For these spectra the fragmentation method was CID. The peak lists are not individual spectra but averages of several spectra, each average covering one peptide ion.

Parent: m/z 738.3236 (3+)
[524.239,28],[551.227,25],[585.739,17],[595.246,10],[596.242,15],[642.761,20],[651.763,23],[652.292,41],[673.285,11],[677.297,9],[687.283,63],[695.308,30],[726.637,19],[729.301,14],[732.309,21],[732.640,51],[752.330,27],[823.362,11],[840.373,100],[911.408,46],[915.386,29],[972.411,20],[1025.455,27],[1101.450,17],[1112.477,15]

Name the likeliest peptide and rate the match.
#1 PMHTEVGYGESNATSQFDSR | 0.99

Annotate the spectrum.
- 524.239: y4
- 551.227: b10++
- 585.739: b11-H2O++
- 596.242: b5
- 642.761: b12-H2O++
- 651.763: b12++
- 652.292: y5
- 677.297: b6-H2O
- 687.283: b13++
- 695.308: b6
- 729.301: b14-NH3++
- 732.309: precursor-H2O+++
- 732.640: precursor-NH3+++
- 752.330: b7
- 840.373: y7
- 911.408: y8
- 915.386: b8
- 972.411: b9
- 1025.455: y9
- 1101.450: b10
- 1112.477: y10

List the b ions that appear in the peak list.
b5, b6, b7, b8, b9, b10, b12 and b13.

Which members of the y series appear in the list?
y4, y5, y7, y8, y9 and y10.